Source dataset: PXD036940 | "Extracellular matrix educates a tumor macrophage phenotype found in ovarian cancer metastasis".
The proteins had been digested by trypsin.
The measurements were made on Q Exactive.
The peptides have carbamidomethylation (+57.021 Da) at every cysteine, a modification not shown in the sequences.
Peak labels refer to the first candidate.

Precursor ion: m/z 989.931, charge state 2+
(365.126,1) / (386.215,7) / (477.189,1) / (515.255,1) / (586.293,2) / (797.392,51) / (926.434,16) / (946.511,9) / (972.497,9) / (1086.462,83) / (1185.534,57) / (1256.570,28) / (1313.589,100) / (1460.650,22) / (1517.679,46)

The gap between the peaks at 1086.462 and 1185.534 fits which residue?
The peaks are 99.072 apart, matching valine (V) with residue mass 99.068.

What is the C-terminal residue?
Arginine (R)

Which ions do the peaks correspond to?
386.215 [y4]; 515.255 [y5 +E]; 586.293 [y6 +A]; 797.392 [y8 +PN]; 926.434 [y9 +E]; 1086.462 [y10 +C]; 1185.534 [y11 +V]; 1256.570 [y12 +A]; 1313.589 [y13 +G]; 1460.650 [y14 +F]; 1517.679 [y15 +G]; 365.126 [int(CGF)]

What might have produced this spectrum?
1) GMLCGFGAVCEPNAEGPGR - very high

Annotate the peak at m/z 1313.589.
m/z 1313.589 is y13: the last 13 residues (GAVCEPNAEGPGR), charge 1+.

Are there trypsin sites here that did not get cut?
None present.

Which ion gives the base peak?
m/z 1313.589, ion y13, the last 13 residues (GAVCEPNAEGPGR), charge 1+.